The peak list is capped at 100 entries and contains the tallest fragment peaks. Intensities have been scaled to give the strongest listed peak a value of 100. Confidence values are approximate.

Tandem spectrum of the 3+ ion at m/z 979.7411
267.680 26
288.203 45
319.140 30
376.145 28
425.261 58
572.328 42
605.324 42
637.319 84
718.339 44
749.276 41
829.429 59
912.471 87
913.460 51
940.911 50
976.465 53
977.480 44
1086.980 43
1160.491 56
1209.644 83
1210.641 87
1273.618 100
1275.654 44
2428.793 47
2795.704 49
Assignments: y2 = 288.203; y3 = 425.261; y4 = 572.328; y6 = 829.429; y7 = 976.465; y10²⁺ = 637.319; y7-CH4SO = 912.471; y10-CH4SO²⁺ = 605.324; int. FNG = 319.140
First choice: GDFNGQM(+15.99)YETTEDC(+57.02)PSIM(+15.99)EQFHLR, very likely
Formula: C123H181N33O45S3; Calculated monoisotopic mass: 2936.2051 Da; Cleavages seen: 6 of 23; Protein match: Gamma-crystallin S (Crygs, O35486); Position in protein: 102-125; Species: Mus musculus; Precursor neutral mass: 2936.201 Da; Order not fixed by the main ion series: G1-C14, P15-I17, E19-Q20, L23-R24

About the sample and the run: The sample was taken from Mus musculus. Recorded for this sample: material: retina; genotype: Pde6b rd10 homozygous; health: retinitis pigmentosa model; time: postnatal day 38; setting: dark rearing to postnatal day 28, then cyclic light rearing for 9 days; sex: female. Digest: trypsin. MS2 spectra: HCD, acquired on Q Exactive.